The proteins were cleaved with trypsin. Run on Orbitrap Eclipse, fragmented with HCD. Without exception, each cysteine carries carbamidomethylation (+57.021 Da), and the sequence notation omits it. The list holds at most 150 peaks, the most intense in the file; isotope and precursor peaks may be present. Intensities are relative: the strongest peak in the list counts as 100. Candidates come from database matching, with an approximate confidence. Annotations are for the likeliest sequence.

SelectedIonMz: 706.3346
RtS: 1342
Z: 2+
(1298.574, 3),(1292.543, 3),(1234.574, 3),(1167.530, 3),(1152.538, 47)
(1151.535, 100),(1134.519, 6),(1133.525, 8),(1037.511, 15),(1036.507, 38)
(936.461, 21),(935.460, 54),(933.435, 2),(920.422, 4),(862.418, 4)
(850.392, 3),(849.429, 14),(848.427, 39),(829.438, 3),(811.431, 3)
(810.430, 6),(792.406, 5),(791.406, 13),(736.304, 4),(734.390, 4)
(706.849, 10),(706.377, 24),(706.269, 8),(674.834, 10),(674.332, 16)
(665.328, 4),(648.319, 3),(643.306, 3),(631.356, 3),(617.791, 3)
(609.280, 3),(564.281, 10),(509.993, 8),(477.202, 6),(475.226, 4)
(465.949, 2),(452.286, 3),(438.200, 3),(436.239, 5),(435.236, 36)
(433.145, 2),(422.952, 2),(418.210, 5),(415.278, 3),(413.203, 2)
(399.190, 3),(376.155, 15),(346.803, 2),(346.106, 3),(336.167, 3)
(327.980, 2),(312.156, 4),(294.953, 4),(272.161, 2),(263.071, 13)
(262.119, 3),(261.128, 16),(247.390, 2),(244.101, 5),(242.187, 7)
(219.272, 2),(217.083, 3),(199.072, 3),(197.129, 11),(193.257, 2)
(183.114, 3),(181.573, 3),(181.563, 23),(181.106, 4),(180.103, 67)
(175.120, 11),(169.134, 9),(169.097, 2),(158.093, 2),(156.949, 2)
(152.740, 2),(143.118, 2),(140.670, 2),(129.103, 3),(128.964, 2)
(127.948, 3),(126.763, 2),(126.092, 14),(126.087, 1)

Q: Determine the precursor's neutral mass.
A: 1410.655 Da, which is the difference m/z − 1.00728 multiplied by 2.

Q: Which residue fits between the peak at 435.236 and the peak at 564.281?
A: The residue mass of glutamate (E) is 129.043, which matches the gap of 129.045.

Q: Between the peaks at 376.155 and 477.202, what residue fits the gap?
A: Gap 101.047: threonine (T), residue mass 101.048.

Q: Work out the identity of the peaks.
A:
126.092	imm. K(ac)-17
143.118	imm. K(ac)
158.093	y1-17
175.120	y1
197.129	b2-64
199.072	internal-DT-18
217.083	internal-DT
261.128	b2
263.071	internal-M(+15.99)D
312.156	b3-64
376.155	b3
413.203	b4-64
418.210	y3-17
435.236	y3
436.239	y3+i
477.202	b4
564.281	y4
674.332	precursor-64^2
674.834	precursor-64^2+i
734.390	y5
791.406	y6
792.406	y6+i
848.427	y7
849.429	y7+i
935.460	y8
936.461	y8+i
1036.507	y9
1037.511	y9+i
1133.525	y10-18
1151.535	y10
1152.538	y10+i
1234.574	y11-64
1298.574	y11

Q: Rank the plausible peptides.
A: LM(+15.99)DTSGGK(+42.01)EPYR (confident)

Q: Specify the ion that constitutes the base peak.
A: That peak, m/z 1151.535, is y10: the last 10 residues (DTSGGKEPYR), charge 1+.

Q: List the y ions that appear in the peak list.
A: y1, y3, y4, y5, y6, y7, y8, y9, y10 and y11.

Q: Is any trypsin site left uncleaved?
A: Zero missed sites.

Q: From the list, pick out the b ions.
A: b2, b3 and b4.